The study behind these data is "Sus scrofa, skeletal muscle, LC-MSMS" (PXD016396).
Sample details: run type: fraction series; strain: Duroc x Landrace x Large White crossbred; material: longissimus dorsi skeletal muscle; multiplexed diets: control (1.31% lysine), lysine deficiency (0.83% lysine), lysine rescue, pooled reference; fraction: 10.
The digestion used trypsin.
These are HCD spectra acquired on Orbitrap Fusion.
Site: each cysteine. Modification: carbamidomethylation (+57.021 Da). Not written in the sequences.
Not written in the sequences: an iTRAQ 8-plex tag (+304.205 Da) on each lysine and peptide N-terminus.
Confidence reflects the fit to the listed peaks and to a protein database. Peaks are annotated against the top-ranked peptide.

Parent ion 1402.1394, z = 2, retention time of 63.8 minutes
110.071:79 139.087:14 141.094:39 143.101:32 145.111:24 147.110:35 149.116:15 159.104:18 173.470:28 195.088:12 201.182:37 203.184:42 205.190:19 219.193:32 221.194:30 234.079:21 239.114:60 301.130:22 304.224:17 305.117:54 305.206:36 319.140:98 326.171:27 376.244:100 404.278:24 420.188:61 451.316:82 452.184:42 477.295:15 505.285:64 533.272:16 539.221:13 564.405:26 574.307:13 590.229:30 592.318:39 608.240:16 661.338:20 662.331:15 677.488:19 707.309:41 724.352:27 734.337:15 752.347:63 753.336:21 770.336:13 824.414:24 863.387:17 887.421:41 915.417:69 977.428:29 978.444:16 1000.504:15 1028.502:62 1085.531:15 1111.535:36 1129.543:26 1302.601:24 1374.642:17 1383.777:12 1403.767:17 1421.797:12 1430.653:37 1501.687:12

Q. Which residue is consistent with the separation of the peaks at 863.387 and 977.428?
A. Taking the difference yields 114.041, in agreement with asparagine (N), residue mass 114.043.

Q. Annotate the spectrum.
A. b1 at 376.24 | y2 at 319.14 | imm H at 110.07 | b5 at 915.42 | b2 at 505.29 | b4 at 752.35 | b6 at 1028.50 | y3 at 420.19 | int. TH at 239.11 | a5 at 887.42 | b3 at 592.32 | b9 at 1430.65 | b7-H2O at 1111.54 | y9 at 977.43 | int. PLD at 326.17 | b7 at 1129.54 | y12 at 1302.60 | y2-H2O at 301.13 | y8 at 863.39 | y4 at 533.27 | a6 at 1000.50 | a2 at 477.30 | b4-H2O at 734.34 | b3-H2O at 574.31 | b10 at 1501.69

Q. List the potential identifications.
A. AESCYLTWDAPLDNGGSEITHY
Estimated probability: 0.99

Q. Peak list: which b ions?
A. b1, b2, b3, b4, b5, b6, b7, b9 and b10.

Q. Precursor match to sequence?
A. Using the theoretical m/z of 1402.1448, one obtains an error of -3.8 ppm.